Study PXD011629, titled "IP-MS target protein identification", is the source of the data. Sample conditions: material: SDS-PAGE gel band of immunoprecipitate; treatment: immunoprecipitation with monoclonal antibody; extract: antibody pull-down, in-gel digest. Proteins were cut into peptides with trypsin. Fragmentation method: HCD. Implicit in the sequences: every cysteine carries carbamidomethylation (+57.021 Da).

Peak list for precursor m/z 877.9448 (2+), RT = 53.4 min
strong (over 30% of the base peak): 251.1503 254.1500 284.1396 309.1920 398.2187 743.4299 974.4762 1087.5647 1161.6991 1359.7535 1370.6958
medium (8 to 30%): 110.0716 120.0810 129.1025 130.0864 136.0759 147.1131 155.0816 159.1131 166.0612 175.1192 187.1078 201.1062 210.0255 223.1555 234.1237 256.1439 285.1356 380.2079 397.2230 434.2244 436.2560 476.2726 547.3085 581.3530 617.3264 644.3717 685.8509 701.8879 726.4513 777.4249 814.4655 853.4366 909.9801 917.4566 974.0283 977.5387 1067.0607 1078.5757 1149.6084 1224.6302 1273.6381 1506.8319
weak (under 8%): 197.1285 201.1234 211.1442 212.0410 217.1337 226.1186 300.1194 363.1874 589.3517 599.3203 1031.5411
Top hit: VGPMPWLGPQTDESIK (99%)
Monoisotopic mass: 1753.8709 Da
Error: +2.4 ppm
Explained intensity: 28%
Bonds covered: 8 of 15
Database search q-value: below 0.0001
From protein: Ferrochelatase, mitochondrial (FECH, P22830)
Location: 305-320
Taxon: Homo sapiens
Neutral mass: 1753.875 Da
Stretches of unproven order: V1-P3, P9-D12, E13-I15
Peak assignments: 129.10 = a2; 130.09 = y1-NH3; 147.11 = y1; 254.15 = b3; 397.22 = int(PWL); 476.27 = y4; 685.85 = y12++; 917.46 = y8; 974.48 = y9; 1087.56 = y10; 1273.64 = y11; 1370.70 = y12